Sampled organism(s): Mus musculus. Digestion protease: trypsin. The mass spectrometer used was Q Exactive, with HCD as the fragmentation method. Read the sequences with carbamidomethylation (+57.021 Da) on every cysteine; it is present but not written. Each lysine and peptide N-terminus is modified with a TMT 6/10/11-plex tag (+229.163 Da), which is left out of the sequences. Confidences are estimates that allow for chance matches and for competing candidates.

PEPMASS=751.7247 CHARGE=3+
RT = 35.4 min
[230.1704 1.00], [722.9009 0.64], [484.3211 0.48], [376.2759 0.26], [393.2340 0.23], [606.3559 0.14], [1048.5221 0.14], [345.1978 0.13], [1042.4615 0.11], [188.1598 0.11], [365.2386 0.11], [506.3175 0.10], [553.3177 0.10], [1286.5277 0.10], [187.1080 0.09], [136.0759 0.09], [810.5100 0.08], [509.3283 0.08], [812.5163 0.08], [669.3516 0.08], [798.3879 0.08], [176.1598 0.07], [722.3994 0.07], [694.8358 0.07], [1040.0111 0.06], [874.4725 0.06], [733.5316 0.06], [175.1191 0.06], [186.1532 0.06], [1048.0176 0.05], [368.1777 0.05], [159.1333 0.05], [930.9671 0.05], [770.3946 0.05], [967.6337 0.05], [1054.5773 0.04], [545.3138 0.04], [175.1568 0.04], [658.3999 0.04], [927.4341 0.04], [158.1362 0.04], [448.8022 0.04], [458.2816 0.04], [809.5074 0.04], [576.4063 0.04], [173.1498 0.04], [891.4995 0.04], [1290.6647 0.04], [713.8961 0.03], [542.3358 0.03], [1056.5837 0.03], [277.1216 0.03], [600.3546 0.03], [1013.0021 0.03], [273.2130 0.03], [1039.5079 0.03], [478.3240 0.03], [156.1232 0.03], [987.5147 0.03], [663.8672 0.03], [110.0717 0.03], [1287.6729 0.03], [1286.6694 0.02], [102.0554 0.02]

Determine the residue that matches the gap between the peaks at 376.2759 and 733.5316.
The difference is 357.2557, which corresponds to lysine (K) with a TMT 6/10/11-plex tag, residue mass 357.2579.

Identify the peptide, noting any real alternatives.
YLM[+31.9898]EEDEDAYKK
Est. probability: 0.90

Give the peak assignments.
376.2759 -> y1 | 733.5316 -> y2 | 448.8022 -> y3++ | 967.6337 -> y4 | 484.3211 -> y4++ | 606.3559 -> y6++ | 663.8672 -> y7++ | 930.9671 -> y11++ | 393.2340 -> b1 | 506.3175 -> b2 | 669.3516 -> b3 | 798.3879 -> b4 | 927.4341 -> b5 | 1042.4615 -> b6 | 1286.5277 -> b8 | 365.2386 -> a1 | 478.3240 -> a2 | 770.3946 -> a4 | 102.0554 -> immonium E | 136.0759 -> immonium Y | 230.1704 -> intact tag

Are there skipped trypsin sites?
The peptide has 1, after K11.

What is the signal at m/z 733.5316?
That's y2 at m/z 733.5316, in other words the last 2 residues (KK), charge 1+.

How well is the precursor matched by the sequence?
That is an error of +1.4 ppm, since the calculated m/z is 751.7236.

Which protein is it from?
Large ribosomal subunit protein uL18 (Rpl5, P47962), residues 210 to 221.